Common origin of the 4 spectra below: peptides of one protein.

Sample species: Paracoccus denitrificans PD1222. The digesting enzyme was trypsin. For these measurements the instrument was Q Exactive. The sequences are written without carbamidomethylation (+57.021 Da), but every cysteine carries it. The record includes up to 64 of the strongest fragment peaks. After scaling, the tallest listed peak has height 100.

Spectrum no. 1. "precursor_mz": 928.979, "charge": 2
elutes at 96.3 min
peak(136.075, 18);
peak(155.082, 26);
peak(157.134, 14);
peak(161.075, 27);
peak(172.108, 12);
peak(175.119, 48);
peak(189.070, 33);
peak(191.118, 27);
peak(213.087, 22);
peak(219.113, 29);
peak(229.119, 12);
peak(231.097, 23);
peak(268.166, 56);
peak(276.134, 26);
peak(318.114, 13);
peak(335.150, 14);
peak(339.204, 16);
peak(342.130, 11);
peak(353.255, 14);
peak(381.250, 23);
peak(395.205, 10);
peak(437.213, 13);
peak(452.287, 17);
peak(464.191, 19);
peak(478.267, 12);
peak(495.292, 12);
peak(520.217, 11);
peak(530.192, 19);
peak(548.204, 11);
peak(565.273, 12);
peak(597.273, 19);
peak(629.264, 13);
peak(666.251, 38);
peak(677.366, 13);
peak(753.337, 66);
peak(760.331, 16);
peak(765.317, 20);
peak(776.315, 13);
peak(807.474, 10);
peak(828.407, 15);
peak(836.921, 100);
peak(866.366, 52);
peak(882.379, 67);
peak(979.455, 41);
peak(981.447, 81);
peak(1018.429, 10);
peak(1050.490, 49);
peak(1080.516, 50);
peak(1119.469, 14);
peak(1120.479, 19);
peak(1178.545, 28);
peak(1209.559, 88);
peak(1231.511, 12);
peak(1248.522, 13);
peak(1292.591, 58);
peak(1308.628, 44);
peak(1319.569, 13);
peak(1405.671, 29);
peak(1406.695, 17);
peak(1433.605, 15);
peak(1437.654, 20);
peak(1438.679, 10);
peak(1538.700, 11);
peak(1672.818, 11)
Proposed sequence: ALPGLLNQALTVSDECR
ID confidence: 0.99
Next best: none in contention
Marked peaks: 157.134 is a(2), 175.119 is y(1), 268.166 is int(LPG), 335.150 is y(2), 339.204 is b(4), 381.250 is int(LPGL), 452.287 is b(5), 464.191 is y(3), 495.292 is int(PGLLN), 666.251 is y(5), 765.317 is y(6), 807.474 is b(8), 828.407 is y(15)-NH3++, 836.921 is y(15)++, 866.366 is y(7), 979.455 is y(8), 1050.490 is y(9), 1178.545 is y(10), 1292.591 is y(11), 1405.671 is y(12), 1672.818 is y(15)
Another precursor seems to contribute: GMETEVEVVEGMQFDR/2 at m/z 928.41, with 189.070 is b(2), 318.114 is b(3), 437.213 is y(3), 548.204 is b(5), 565.273 is y(4), 753.337 is y(6), 776.315 is b(7), 882.379 is y(7), 981.447 is y(8), 1080.516 is y(9), 1209.559 is y(10), 1308.628 is y(11)

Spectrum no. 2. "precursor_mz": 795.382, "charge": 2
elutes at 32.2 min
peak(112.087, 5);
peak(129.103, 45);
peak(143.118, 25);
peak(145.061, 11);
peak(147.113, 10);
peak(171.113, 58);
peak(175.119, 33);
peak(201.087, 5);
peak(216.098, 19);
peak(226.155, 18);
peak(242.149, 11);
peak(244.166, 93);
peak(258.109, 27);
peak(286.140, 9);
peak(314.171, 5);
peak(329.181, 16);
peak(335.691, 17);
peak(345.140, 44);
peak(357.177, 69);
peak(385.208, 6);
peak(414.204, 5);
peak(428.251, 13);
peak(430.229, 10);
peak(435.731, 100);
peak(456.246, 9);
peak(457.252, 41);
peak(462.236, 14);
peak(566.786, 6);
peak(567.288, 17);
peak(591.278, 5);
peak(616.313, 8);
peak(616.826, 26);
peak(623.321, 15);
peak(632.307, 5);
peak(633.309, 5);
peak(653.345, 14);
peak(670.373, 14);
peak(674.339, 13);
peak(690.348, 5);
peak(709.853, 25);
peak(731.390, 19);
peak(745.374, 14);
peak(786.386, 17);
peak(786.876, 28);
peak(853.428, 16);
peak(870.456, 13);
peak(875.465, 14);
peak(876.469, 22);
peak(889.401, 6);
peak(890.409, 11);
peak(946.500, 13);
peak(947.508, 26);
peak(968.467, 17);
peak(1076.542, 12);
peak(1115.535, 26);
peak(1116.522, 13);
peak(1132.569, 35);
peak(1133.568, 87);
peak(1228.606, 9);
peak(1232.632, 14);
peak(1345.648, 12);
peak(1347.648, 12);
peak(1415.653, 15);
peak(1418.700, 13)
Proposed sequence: SGAEIFDAEGRPANR
ID confidence: 0.90
Next best: none in contention
Marked peaks: 112.087 is immonium R-NH3, 145.061 is b(2), 175.119 is y(1), 216.098 is b(3), 258.109 is int(GAE), 314.171 is int(AEI), 345.140 is b(4), 435.731 is y(8)++, 457.252 is y(4), 623.321 is y(11)++, 653.345 is y(6)-NH3, 670.373 is y(6), 786.386 is p-H2O++, 786.876 is p-NH3++, 853.428 is y(8)-NH3, 870.456 is y(8), 1115.535 is y(10)-NH3, 1228.606 is y(11)-NH3, 1415.653 is b(14)

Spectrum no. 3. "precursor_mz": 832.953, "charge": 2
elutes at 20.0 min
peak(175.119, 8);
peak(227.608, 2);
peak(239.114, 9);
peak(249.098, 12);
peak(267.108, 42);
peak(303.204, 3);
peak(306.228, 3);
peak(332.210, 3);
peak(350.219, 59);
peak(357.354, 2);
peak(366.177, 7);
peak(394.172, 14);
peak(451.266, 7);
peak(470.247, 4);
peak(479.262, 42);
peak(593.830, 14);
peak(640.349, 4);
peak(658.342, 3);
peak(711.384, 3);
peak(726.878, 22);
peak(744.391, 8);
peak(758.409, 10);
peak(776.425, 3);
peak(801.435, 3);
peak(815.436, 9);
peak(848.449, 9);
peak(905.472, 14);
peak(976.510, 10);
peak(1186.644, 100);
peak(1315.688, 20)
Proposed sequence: LVHEPLAGHAGIGHTR
ID confidence: 0.99
Next best: none in contention
Marked peaks: 175.119 is y(1), 239.114 is int(HT), 249.098 is int(HE-H2O), 267.108 is int(HE), 332.210 is b(3)-H2O, 350.219 is b(3), 366.177 is int(VHE), 451.266 is a(4), 470.247 is y(4), 479.262 is b(4), 593.830 is y(12)++, 640.349 is y(6), 658.342 is y(13)++, 711.384 is y(7), 726.878 is y(14)++, 848.449 is y(8), 905.472 is y(9), 976.510 is y(10), 1186.644 is y(12), 1315.688 is y(13)

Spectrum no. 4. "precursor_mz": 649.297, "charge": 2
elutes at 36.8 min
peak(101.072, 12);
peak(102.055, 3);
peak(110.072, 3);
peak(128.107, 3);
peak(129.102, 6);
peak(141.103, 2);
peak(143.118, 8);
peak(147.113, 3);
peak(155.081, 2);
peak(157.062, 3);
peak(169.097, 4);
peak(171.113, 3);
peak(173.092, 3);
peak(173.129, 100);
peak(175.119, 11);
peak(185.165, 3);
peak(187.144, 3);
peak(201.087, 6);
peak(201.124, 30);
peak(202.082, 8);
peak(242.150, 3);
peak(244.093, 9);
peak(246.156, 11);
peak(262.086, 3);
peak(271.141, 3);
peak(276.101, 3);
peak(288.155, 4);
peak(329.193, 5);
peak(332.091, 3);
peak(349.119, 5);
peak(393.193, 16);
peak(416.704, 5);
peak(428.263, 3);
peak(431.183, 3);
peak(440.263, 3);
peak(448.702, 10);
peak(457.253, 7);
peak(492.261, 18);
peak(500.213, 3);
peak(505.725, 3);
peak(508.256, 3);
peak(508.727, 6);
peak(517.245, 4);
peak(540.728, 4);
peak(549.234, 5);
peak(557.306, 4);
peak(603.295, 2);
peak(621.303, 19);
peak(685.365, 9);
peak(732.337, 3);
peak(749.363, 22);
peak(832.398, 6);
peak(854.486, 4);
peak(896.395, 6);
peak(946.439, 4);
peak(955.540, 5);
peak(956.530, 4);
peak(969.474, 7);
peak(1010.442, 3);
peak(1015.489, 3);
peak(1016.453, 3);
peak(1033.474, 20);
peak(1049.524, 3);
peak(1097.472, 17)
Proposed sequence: TVSNM(+15.99)QEVM(+15.99)AR
ID confidence: 0.99
Next best: none in contention
Marked peaks: 101.072 is immonium Q, 102.055 is immonium E, 173.129 is a(2), 175.119 is y(1), 201.124 is b(2), 202.082 is int(SN), 246.156 is y(2), 262.086 is int(NM(+15.99)), 276.101 is int(M(+15.99)Q), 288.155 is b(3), 329.193 is y(3)-CH4SO, 349.119 is int(SNM(+15.99)), 393.193 is y(3), 416.704 is y(7)-CH4SO++, 428.263 is y(4)-CH4SO, 448.702 is y(7)++, 492.261 is y(4), 505.725 is y(8)++, 540.728 is y(9)-NH3++, 549.234 is b(5), 557.306 is y(5)-CH4SO, 603.295 is y(5)-H2O, 621.303 is y(5), 685.365 is y(6)-CH4SO, 732.337 is y(6)-NH3, 749.363 is y(6), 832.398 is y(7)-CH4SO, 896.395 is y(7), 946.439 is y(8)-CH4SO, 1010.442 is y(8), 1033.474 is y(9)-CH4SO, 1097.472 is y(9)

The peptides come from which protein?
Glutamine--fructose-6-phosphate aminotransferase [isomerizing] (glmS, A1AZN7).

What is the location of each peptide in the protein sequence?
LVHEPLAGHAGIGHTR (59-74), SGAEIFDAEGRPANR (218-232), ALPGLLNQALTVSDECR (435-451), TVSNMQEVMAR (525-535).

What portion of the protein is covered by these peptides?
The covered part amounts to 59 of 605 residues (10%).